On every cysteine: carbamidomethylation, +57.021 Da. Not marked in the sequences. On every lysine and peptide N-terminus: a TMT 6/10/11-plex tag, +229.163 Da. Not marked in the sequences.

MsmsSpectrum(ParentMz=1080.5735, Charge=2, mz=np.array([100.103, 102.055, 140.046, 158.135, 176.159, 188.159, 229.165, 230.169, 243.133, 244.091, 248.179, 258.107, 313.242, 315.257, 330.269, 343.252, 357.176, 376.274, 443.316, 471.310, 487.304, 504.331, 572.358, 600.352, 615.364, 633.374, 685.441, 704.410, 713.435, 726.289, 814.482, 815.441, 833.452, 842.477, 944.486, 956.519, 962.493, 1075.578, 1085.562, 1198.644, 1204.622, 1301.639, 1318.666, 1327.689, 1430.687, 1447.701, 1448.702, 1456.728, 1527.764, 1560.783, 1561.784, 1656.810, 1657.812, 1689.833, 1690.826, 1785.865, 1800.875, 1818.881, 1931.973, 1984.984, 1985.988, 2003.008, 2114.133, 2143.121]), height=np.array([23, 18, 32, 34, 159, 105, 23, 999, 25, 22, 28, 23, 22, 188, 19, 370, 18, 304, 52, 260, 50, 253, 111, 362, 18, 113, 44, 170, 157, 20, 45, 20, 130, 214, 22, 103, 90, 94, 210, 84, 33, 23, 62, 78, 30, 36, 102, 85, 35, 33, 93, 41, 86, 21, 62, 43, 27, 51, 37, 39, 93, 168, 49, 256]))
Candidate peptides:
#1 LQELENELEEAEQK (secure)
PTMs: only the fixed ones | Chemical formula: C87[13C]8H156N20[15N]2O34 | Matched intensity: 77% | Bonds covered: 13 of 13 | Species: Nematostella vectensis | Neutral mass: 2159.132 Da
Peak labels: 102.055: imm. E, 230.169: whole tag, 243.133: internal EL, 244.091: internal EN, 258.107: internal QE, 315.257: a1, 343.252: b1, 357.176: internal LEN, 376.274: y1, 443.316: a2, 471.310: b2, 487.304: y2-NH3, 504.331: y2, 572.358: a3, 600.352: b3, 615.364: y3-H2O, 633.374: y3, 685.441: a4, 704.410: y4, 713.435: b4, 814.482: a5, 815.441: y5-H2O, 833.452: y5, 842.477: b5, 944.486: y6-H2O, 956.519: b6, 962.493: y6, 1075.578: y7, 1085.562: b7, 1198.644: b8, 1204.622: y8, 1301.639: y9-NH3, 1318.666: y9, 1327.689: b9, 1430.687: y10-NH3, 1447.701: y10, 1456.728: b10, 1527.764: b11, 1560.783: y11, 1656.810: b12, 1689.833: y12, 1800.875: y13-NH3

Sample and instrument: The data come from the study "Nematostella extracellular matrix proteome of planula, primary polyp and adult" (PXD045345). The sample comes from Nematostella vectensis. Recorded for this sample: material: decellularized mesoglea (extracellular matrix). The digesting enzyme was trypsin. Analysis was carried out on Q Exactive.